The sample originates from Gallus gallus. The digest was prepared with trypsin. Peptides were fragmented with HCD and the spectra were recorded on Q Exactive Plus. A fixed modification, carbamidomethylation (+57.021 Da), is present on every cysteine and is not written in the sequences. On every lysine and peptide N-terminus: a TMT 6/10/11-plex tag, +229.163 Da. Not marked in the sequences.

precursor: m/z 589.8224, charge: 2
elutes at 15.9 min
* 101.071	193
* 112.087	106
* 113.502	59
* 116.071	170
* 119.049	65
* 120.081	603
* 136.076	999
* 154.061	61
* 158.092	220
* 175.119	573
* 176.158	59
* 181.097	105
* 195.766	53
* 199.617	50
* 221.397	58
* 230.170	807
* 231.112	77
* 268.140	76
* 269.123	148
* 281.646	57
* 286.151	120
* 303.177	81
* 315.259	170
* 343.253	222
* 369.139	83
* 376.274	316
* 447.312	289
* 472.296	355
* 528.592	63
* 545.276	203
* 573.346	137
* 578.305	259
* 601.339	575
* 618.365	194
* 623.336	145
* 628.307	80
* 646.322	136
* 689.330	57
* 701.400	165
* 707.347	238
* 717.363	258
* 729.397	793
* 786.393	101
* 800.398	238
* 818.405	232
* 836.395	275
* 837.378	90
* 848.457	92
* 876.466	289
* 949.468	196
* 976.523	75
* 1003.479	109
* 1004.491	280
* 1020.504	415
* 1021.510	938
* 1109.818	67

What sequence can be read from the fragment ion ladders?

The 2+ precursor ion, m/z 589.8224, has neutral mass 1177.630 Da.

We read the y series from the C-terminus, starting from water plus a proton (19.018):
y1 175.119: +156.101 = R
y2 303.177: +128.058 = Q
y4 578.305: +275.128 = a gap consistent with F + Q
y5 707.347: +129.042 = E
y6 836.395: +129.048 = E
MH+ - last y ion: 342.24 = L/I with the terminal +229.16

b ladder (N-terminus first), start = proton (1.007):
b1 343.253: +342.246 = L/I with the terminal +229.16
b2 472.296: +129.043 = E
b3 601.339: +129.043 = E
b4 729.397: +128.058 = Q
b5 876.466: +147.069 = F
Spacing between the final b ion and MH+ minus water: 284.16 = a gap consistent with Q + R

We match the spectrum to LEEQFQR, calculated mass 1177.629 Da. Caveat: nothing in these steps tells L from I.

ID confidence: firm, 99%
Assignments: 101.07 -> immonium Q; 112.09 -> immonium R-NH3; 120.08 -> immonium F; 158.09 -> y1-NH3; 175.12 -> y1; 230.17 -> intact tag; 286.15 -> y2-NH3; 303.18 -> y2; 315.26 -> a1; 343.25 -> b1; 472.30 -> b2; 573.35 -> a3; 578.31 -> y4; 601.34 -> b3; 689.33 -> y5-H2O; 701.40 -> a4; 707.35 -> y5; 729.40 -> b4; 836.40 -> y6; 876.47 -> b5